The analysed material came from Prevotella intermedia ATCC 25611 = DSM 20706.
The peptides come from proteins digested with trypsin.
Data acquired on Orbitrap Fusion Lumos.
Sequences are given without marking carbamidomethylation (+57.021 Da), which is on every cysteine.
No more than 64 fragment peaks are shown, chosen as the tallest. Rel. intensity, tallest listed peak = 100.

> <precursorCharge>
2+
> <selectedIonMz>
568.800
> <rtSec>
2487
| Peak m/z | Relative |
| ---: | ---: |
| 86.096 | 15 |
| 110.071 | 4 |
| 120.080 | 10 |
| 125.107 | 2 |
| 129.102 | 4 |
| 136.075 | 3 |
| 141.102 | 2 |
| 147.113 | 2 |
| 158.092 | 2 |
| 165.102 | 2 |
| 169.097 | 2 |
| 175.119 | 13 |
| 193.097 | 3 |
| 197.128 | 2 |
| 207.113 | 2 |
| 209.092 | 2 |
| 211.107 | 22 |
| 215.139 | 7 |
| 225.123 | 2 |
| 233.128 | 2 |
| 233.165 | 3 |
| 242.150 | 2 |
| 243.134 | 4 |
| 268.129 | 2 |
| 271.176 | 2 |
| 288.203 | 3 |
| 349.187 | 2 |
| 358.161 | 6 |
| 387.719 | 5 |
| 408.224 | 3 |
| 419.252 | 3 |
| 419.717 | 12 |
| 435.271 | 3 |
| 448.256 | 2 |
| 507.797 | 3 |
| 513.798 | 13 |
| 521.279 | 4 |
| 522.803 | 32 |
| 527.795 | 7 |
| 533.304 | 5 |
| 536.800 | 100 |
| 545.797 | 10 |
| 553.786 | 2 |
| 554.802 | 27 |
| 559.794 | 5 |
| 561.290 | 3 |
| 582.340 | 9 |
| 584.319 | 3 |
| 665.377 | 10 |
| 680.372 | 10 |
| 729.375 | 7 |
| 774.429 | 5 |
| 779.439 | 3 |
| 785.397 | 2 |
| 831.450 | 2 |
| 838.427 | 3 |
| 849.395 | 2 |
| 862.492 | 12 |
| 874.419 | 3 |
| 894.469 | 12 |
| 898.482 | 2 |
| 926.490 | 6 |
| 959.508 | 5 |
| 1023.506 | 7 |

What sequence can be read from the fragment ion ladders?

The neutral mass calculated from the precursor m/z 568.800 and charge 2+ is 1135.585 Da.

y ions: C-terminus first, starting mass water plus a proton (19.018):
y1 175.119: +156.101 = R
y? 533.304: +358.185 = an unread stretch
y? 680.372: +147.068 = F
y? 779.439: +99.067 = V
y? 894.469: +115.030 = D
y? 1023.506: +129.037 = E
Whole peptide (MH+) minus the last y ion: 113.09 = L/I

b ions, from the N-terminus, starting at a proton (1.007):
b2 243.134: +242.127 = maybe E + L/I, or K + N; order not shown
b3 358.161: +115.027 = D

Sequence with mass gaps: LEDVF<358.185>R. I and L are not distinguished.

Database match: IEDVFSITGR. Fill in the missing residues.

SITG weighs 358.185, for the gap of 358.185.
The whole peptide comes to 1135.587 Da, against 1135.585 measured.

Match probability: 99%
Fragment annotation: 175.119 = y1; 533.304 = y5; 680.372 = y6; 779.439 = y7; 894.469 = y8; 1023.506 = y9; 243.134 = b2; 358.161 = b3; 158.092 = y1-NH3; 225.123 = b2-H2O; 215.139 = a2; 559.794 = precursor-H2O 2+; 86.096 = imm(L/I); 120.080 = imm(F)